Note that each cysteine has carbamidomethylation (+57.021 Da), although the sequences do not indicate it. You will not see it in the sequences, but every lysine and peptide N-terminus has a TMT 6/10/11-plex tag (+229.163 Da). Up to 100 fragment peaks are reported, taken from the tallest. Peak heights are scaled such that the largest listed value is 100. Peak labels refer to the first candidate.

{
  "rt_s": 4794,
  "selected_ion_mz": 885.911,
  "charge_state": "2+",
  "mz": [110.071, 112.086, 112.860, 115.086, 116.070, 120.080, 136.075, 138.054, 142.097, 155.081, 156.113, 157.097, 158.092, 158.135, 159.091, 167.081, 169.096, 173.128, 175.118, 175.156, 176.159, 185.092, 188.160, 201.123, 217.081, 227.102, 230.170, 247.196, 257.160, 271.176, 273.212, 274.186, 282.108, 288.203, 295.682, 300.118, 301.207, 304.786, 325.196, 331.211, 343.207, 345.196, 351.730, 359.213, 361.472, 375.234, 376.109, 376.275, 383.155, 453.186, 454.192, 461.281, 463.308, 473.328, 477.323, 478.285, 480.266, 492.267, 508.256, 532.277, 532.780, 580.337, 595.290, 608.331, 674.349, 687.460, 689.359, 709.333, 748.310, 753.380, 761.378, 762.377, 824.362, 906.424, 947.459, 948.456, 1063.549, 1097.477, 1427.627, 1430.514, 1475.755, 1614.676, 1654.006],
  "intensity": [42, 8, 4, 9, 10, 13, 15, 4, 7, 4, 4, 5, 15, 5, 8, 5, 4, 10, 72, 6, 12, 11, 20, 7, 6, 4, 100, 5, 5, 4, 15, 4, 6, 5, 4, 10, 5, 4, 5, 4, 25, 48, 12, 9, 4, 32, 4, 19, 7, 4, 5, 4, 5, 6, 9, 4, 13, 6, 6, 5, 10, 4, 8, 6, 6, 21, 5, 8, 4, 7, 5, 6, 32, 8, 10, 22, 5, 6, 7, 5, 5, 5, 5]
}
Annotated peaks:
230.17: cleaved tag
175.12: y1
345.20: b1
375.23: y3
824.36: b5
158.09: y1-NH3
136.08: imm Y
480.27: a2
300.12: int. PSD
947.46: y8
595.29: b3
159.09: imm W
709.33: b4
112.09: imm R-NH3
282.11: int. PSD-H2O
674.35: y6
508.26: b2
1097.48: b7
257.16: y2-NH3
761.38: y7
274.19: y2
Proposed peptide: DYSNDWSPSDTVR
Confidence in the match: secure
Calculated monoisotopic mass: 1769.8059 Da
Matched intensity: 45%
Protein: Spermatogenesis-defective protein 39 homolog (VIPAS39, Q9H9C1)
Protein's organism: Homo sapiens
Neutral mass: 1769.807 Da

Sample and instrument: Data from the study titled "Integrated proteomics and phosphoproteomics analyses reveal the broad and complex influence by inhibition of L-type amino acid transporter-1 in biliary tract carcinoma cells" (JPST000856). Biological source: Homo sapiens. Sample conditions: strain: KKU-100; material: biliary tract cancer cells; extract: whole proteome. Cleavage enzyme: trypsin. Source instrument: Q Exactive.